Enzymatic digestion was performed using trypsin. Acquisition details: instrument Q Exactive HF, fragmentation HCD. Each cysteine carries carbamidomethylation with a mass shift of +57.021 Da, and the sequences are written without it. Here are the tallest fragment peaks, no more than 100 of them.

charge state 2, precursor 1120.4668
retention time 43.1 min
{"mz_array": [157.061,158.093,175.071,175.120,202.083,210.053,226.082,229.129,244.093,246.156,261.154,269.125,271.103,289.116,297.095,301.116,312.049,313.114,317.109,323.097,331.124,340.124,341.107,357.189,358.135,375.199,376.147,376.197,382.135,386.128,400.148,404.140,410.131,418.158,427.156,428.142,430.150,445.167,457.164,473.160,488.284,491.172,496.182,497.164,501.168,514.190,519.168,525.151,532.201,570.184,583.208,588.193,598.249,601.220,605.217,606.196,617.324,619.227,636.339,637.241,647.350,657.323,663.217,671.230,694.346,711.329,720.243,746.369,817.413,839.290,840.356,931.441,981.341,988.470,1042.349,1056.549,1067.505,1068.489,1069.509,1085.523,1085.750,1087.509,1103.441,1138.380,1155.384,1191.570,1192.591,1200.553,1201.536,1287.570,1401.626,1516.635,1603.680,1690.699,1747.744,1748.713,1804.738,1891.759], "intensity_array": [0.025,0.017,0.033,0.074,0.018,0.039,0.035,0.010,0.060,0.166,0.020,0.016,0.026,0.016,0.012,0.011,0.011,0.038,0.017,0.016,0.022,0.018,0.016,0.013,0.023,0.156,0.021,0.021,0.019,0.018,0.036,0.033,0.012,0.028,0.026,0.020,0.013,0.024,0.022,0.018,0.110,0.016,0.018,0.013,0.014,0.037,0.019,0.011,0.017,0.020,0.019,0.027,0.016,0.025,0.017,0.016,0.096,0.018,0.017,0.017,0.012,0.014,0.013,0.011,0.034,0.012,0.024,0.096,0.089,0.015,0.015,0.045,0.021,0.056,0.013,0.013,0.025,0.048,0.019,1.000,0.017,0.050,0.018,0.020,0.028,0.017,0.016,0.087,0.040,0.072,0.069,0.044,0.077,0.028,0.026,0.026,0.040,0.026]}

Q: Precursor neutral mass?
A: It comes to 2238.919 Da, via (m/z − 1.00728) × 2.

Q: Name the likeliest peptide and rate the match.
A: SSSSSGGSSDNSDPGNAEEIEAR [very high, 99%]

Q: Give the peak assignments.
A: y(1) at 175.12 | y(2) at 246.16 | y(3) at 375.20 | y(4) at 488.28 | y(5) at 617.32 | y(6) at 746.37 | y(7) at 817.41 | y(8) at 931.44 | y(9) at 988.47 | y(10) at 1085.52 | y(11) at 1200.55 | y(12) at 1287.57 | y(13) at 1401.63 | y(14) at 1516.64 | y(15) at 1603.68 | y(16) at 1690.70 | y(17) at 1747.74 | y(18) at 1804.74 | y(19) at 1891.76 | b(2) at 175.07 | b(8) at 637.24 | b(10) at 839.29 | b(13) at 1155.38 | y(1)-NH3 at 158.09 | y(2)-NH3 at 229.13 | y(3)-H2O at 357.19 | y(10)-H2O at 1067.51 | y(10)-NH3 at 1068.49 | b(2)-H2O at 157.06 | b(3)-H2O at 244.09 | b(4)-H2O at 331.12 | b(5)-H2O at 418.16 | b(7)-H2O at 532.20 | b(8)-H2O at 619.23 | b(13)-NH3 at 1138.38 | internal NS at 202.08 | internal PGN at 269.13 | internal SSGG at 289.12 | internal SDN at 317.11 | internal SSDN at 404.14 | internal PGNAEE at 598.25

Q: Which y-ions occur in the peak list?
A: y1, y2, y3, y4, y5, y6, y7, y8, y9, y10, y11, y12, y13, y14, y15, y16, y17, y18 and y19.

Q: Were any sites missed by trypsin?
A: The peptide contains none.